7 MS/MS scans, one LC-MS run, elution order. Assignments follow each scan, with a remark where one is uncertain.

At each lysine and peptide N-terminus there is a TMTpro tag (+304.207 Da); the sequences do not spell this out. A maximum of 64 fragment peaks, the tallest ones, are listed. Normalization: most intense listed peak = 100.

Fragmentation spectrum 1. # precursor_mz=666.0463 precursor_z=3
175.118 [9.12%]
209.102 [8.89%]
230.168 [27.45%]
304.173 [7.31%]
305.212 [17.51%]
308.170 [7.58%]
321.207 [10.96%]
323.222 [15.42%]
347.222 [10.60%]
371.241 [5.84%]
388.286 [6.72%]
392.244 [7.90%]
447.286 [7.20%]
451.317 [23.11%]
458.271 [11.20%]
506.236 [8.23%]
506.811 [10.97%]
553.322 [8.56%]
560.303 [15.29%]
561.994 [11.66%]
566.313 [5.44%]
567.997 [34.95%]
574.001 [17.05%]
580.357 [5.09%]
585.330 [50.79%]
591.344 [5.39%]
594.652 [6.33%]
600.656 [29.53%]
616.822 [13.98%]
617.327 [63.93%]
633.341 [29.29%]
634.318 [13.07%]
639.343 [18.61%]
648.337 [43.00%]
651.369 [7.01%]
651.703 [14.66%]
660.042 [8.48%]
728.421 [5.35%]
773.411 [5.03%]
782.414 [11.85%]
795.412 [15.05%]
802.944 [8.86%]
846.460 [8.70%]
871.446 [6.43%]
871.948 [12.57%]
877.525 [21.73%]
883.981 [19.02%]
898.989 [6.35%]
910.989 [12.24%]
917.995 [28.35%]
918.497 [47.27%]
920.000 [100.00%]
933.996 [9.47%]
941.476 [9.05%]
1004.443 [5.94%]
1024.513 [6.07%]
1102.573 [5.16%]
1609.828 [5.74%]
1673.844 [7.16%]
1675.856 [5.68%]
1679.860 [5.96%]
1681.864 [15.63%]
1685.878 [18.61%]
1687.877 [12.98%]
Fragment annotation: nothing assigned
Candidate: no reliable match

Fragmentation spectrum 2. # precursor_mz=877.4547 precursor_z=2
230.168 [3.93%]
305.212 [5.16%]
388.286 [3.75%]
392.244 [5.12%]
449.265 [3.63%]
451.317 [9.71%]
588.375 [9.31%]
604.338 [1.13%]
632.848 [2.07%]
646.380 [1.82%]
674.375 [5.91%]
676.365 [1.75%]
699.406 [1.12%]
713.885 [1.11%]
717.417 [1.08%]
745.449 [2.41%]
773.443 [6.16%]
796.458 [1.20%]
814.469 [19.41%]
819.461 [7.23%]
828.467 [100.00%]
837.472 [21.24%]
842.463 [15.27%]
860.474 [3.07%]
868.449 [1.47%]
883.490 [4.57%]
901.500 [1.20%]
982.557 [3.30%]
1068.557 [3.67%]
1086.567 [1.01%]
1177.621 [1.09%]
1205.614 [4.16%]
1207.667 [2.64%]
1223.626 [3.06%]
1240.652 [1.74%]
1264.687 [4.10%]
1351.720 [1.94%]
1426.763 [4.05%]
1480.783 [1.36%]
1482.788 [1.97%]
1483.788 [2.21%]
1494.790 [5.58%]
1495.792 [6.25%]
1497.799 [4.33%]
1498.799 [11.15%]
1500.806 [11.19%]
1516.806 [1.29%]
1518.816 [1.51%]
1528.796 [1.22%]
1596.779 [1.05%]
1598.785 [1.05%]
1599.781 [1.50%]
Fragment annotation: 828.467 (parent-H3PO4++) | 814.469 (y4) | 842.463 (b6-H3PO4) | 451.317 (y1) | 588.375 (y2) | 773.443 (b5) | 674.375 (b4) | 305.212 (tag ion) | 392.244 (b1) | 883.490 (y5-H3PO4) | 1205.614 (b9-H3PO4) | 1264.687 (y9-H3PO4) | 1068.557 (b8-H3PO4) | 449.265 (b2) | 982.557 (y6-H3PO4) | 1207.667 (y8-H3PO4) | 745.449 (a5) | 632.848 (y9-H3PO4++) | 646.380 (a4) | 868.449 (parent-H2O++) | 796.458 (y4-H2O) | 604.338 (y8-H3PO4++) | 699.406 (y3-H2O) | 717.417 (y3)
Candidate: SGPQVS(+79.97)PEHK (firm)
PTMs: phosphorylation on S6 | Precursor mass error: -6.2 ppm

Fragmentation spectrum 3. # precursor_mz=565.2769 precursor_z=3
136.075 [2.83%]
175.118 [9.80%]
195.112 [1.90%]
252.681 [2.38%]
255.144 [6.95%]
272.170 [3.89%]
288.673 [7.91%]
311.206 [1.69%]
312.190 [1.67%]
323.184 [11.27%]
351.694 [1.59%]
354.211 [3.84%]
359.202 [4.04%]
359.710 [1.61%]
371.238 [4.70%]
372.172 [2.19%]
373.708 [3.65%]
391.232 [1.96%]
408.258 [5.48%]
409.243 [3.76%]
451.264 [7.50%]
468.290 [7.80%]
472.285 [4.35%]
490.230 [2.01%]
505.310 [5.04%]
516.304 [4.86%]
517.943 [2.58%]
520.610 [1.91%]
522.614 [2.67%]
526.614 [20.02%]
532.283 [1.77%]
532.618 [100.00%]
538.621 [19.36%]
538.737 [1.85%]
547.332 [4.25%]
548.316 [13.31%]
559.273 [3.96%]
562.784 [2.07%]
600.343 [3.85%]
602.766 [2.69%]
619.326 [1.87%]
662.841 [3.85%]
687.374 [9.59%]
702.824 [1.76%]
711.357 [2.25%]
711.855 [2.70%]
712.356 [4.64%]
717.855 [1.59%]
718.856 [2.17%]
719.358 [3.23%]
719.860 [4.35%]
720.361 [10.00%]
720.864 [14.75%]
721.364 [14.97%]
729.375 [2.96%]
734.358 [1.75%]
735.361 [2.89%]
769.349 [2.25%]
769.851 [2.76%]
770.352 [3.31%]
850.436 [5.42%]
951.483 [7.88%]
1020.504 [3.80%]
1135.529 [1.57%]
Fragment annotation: 532.618 (parent-H3PO4+++) | 323.184 (b3-H3PO4++) | 175.118 (y1) | 687.374 (y6) | 288.673 (b2++) | 951.483 (y8) | 255.144 (y2-NH3) | 850.436 (y7) | 472.285 (y4) | 359.202 (y3) | 559.273 (parent-H2O+++) | 272.170 (y2) | 600.343 (y5) | 662.841 (b9-H3PO4++) | 1020.504 (y9-H3PO4) | 373.708 (b4-H3PO4++) | 136.075 (immonium Y) | 602.766 (b7-H2O++) | 372.172 (b3++) | 562.784 (b7-H3PO4++) | 619.326 (b8-H3PO4++) | 538.737 (b6-H2O++) | 702.824 (b9-H2O++) | 1135.529 (y10-H3PO4)
Candidate: RDS(+79.97)TYSQLSPR (firm)
PTMs: phosphorylation on S3 | Precursor mass error: -4.0 ppm

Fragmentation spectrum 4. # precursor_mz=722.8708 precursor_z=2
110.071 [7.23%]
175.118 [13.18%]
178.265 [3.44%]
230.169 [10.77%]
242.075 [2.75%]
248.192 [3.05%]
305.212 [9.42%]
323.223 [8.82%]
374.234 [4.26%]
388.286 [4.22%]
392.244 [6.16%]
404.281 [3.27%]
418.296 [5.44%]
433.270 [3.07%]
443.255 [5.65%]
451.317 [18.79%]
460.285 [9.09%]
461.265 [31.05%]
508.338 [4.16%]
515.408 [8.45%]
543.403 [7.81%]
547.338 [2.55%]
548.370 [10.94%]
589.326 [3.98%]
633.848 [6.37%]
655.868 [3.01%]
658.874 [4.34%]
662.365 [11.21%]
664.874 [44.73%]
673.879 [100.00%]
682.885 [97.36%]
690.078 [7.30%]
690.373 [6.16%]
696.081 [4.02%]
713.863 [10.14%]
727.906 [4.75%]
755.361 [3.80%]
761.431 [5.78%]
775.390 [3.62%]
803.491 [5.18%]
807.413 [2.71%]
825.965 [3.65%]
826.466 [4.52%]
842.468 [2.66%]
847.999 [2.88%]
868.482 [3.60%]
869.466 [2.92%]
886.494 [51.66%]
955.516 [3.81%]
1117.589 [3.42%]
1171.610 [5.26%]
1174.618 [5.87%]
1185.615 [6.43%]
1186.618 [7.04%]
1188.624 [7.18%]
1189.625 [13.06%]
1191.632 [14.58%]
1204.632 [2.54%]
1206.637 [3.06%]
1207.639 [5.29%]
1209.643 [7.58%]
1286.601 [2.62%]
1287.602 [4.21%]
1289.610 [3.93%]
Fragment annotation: 673.879 (parent-H3PO4++) | 886.494 (y8) | 461.265 (b2-H3PO4) | 175.118 (y1) | 713.863 (parent-H2O++) | 305.212 (tag ion) | 460.285 (y4) | 392.244 (b1) | 690.373 (y6) | 443.255 (y4-NH3) | 589.326 (y5) | 955.516 (y9-H3PO4) | 755.361 (b4) | 868.482 (y8-H2O) | 869.466 (y8-NH3)
Candidate: SS(+79.97)PVTELTAR (firm)
PTMs: phosphorylation on S2 | Precursor mass error: -1.7 ppm

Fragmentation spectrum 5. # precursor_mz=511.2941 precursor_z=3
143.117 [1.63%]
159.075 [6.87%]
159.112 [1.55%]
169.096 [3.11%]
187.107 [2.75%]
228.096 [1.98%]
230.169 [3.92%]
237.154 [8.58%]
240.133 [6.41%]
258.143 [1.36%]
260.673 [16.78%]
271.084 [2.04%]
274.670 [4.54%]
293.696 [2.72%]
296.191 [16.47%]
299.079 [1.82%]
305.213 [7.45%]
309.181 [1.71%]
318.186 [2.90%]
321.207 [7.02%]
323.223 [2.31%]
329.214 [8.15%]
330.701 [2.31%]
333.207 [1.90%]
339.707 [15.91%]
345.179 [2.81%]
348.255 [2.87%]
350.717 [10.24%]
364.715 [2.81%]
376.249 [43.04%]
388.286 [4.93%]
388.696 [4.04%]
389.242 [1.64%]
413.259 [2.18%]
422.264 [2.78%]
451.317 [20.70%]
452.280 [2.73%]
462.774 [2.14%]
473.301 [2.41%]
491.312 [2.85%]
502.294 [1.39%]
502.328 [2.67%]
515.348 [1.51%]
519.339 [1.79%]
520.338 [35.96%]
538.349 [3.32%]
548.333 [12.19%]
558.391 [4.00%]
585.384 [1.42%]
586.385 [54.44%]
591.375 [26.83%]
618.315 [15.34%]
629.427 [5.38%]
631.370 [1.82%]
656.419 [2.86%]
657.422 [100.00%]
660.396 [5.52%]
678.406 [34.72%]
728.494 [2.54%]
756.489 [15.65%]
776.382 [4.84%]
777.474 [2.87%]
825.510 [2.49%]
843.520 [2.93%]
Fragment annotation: 657.422 (b4) | 586.385 (b3) | 376.249 (b1) | 520.338 (y2-H3PO4) | 678.406 (y4-H3PO4) | 591.375 (y3-H3PO4) | 451.317 (y1) | 260.673 (y2-H3PO4++) | 296.191 (y3-H3PO4++) | 339.707 (y4-H3PO4++) | 756.489 (b5) | 618.315 (y2) | 305.213 (tag ion) | 159.075 (internal SA) | 240.133 (internal AVS-H2O) | 629.427 (a4) | 776.382 (y4) | 388.696 (y4++) | 558.391 (a3) | 169.096 (internal VS-H2O) | 843.520 (b6) | 777.474 (y5-H3PO4) | 348.255 (a1) | 345.179 (y3++) | 187.107 (internal VS) | 728.494 (a5) | 825.510 (b6-H2O) | 473.301 (b2) | 389.242 (y5-H3PO4++) | 159.112 (internal VS-CO) | 258.143 (internal AVS)
Candidate: APLAVSAS(+79.97)K (firm)
PTMs: phosphorylation on S8 | Precursor mass error: -4.1 ppm

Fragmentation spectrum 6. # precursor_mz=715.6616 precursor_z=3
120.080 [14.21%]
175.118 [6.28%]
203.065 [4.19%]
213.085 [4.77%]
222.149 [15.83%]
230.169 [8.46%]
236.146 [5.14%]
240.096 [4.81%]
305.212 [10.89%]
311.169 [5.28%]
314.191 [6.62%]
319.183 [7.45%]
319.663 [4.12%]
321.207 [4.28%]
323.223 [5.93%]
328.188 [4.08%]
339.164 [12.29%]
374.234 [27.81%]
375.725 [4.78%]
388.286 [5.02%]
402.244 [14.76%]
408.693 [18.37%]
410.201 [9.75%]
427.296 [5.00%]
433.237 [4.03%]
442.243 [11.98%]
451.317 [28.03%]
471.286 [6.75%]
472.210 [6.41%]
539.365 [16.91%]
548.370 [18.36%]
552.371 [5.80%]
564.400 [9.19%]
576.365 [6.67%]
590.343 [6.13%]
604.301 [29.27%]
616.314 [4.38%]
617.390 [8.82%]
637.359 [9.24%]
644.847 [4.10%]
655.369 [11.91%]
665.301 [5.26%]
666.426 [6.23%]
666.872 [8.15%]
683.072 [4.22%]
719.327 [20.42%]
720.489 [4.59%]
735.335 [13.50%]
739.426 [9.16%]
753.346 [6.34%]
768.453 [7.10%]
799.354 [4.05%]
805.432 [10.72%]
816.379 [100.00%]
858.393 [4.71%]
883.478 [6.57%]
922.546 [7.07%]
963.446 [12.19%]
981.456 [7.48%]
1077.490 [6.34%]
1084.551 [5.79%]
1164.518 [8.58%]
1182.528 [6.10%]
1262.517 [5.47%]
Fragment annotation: 816.379 (y7) | 604.301 (y5) | 719.327 (y6) | 408.693 (y7++) | 402.244 (y3) | 120.080 (immonium F) | 735.335 (b4-H2O) | 963.446 (y8) | 655.369 (b4-H3PO4) | 305.212 (tag ion) | 1164.518 (y10) | 981.456 (b6) | 768.453 (b5-H3PO4) | 471.286 (b2-H3PO4) | 883.478 (b6-H3PO4) | 472.210 (b1) | 753.346 (b4) | 1077.490 (y9) | 175.118 (y1) | 1182.528 (b8) | 1084.551 (b8-H3PO4) | 1262.517 (y11-NH3) | 213.085 (internal PD) | 203.065 (internal DS) | 799.354 (y7-NH3)
Candidate: S(+79.97)PPSLDSNFPDSDLNR (firm)
PTMs: phosphorylation on S1 | Precursor mass error: -5.5 ppm

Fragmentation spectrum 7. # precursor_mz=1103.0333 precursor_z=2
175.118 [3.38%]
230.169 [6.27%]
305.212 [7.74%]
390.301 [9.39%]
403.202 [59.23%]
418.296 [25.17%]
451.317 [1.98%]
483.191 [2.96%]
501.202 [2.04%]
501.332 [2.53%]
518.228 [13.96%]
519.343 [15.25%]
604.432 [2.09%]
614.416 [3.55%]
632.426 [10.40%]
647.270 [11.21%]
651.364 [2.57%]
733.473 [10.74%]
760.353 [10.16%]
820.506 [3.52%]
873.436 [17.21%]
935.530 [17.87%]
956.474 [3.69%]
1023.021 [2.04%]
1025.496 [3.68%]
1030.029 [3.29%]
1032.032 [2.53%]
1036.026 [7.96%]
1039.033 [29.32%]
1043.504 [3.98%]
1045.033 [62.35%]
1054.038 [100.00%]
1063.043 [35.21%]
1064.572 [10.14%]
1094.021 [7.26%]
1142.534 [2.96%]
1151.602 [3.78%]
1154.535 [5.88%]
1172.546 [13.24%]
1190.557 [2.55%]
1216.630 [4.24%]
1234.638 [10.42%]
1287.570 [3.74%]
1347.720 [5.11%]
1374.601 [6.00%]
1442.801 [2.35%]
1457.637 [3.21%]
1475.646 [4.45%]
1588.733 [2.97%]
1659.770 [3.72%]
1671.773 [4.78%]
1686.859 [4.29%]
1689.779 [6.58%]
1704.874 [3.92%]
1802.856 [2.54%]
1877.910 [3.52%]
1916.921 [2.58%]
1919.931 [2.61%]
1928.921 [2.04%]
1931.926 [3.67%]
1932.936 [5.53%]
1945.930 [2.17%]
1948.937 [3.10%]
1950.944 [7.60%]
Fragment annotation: 1054.038 (parent-H3PO4++) | 403.202 (y4) | 418.296 (b1) | 935.530 (b6) | 873.436 (y8) | 519.343 (b2) | 518.228 (y5) | 1172.546 (y11-H3PO4) | 647.270 (y6) | 733.473 (b4) | 1234.638 (b9-H3PO4) | 632.426 (b3) | 760.353 (y7) | 1064.572 (b7) | 390.301 (a1) | 305.212 (tag ion) | 1094.021 (parent-H2O++) | 1689.779 (y16-H3PO4) | 1374.601 (y13-H3PO4) | 1347.720 (b10-H3PO4) | 1475.646 (y14-H3PO4) | 1043.504 (y10-H3PO4) | 1704.874 (b13-H3PO4) | 1151.602 (b8) | 1287.570 (y12-H3PO4) | 956.474 (y9-H3PO4) | 614.416 (b3-H2O) | 820.506 (b5) | 175.118 (y1) | 1588.733 (y15-H3PO4) | 1802.856 (b13) | 501.332 (b2-H2O) | 604.432 (a3) | 501.202 (y5-NH3)
Candidate: LTLTSDEST(+79.97)LIEDGNGR (firm)
PTMs: phosphorylation on T9 | Precursor mass error: -0.6 ppm

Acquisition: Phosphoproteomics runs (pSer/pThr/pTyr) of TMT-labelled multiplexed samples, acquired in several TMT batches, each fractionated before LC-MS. The sample: fraction: 5. Digestion enzyme: trypsin. MS/MS fragmentation: HCD.